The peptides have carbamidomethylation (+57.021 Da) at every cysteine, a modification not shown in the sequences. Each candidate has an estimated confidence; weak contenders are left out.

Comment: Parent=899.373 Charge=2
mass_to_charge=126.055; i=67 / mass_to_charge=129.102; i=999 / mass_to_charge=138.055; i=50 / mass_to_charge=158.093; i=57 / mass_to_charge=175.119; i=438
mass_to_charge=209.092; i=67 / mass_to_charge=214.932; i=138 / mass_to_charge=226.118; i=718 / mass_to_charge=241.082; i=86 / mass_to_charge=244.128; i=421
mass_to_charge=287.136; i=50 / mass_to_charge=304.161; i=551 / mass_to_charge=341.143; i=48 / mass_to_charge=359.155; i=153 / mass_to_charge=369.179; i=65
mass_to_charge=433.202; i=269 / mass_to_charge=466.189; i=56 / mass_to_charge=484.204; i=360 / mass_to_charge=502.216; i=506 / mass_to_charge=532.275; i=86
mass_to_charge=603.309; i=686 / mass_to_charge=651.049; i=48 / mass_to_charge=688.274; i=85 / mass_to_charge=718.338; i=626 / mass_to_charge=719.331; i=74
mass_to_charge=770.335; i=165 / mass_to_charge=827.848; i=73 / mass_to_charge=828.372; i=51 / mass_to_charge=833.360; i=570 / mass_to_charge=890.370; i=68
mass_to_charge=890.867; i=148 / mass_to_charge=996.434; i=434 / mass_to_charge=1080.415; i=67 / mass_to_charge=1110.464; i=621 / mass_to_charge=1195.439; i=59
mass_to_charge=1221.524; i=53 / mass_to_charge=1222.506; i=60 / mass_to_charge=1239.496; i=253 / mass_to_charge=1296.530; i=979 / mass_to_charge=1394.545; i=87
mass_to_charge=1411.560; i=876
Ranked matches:
1. [Acetyl]-TDKDGENYDDAVEER, probability 99%
PTMs: acetylation on the N-terminus
Explained intensity: 79%
Cleavages seen: 14 of 14
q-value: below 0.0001
From protein: Histone-binding protein RBBP4-like N-terminal domain-containing protein (DPMN_054108, A0A9D4CNW6)
Protein's organism: Dreissena polymorpha
Residues the ladder does not order: none
Interpreted peaks: 158.093 y1-NH3; 175.119 y1; 241.082 b2-H2O; 244.128 internal DK; 287.136 y2-NH3; 304.161 y2; 359.155 internal DKD; 369.179 b3-H2O; 433.202 y3; 484.204 b4-H2O; 502.216 b4; 532.275 y4; 603.309 y5; 688.274 b6; 718.338 y6; 770.335 y13²⁺; 827.848 y14²⁺; 833.360 y7; 890.370 precursor-H2O²⁺; 890.867 precursor-NH3²⁺; 996.434 y8; 1080.415 b9; 1110.464 y9; 1195.439 b10; 1221.524 y10-H2O; 1222.506 y10-NH3; 1239.496 y10; 1296.530 y11; 1394.545 y12-NH3; 1411.560 y12

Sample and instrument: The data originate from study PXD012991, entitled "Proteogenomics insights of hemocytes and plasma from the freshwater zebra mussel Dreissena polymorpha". The analysed material came from Dreissena polymorpha. Cleaved with trypsin. Data were collected on Q Exactive.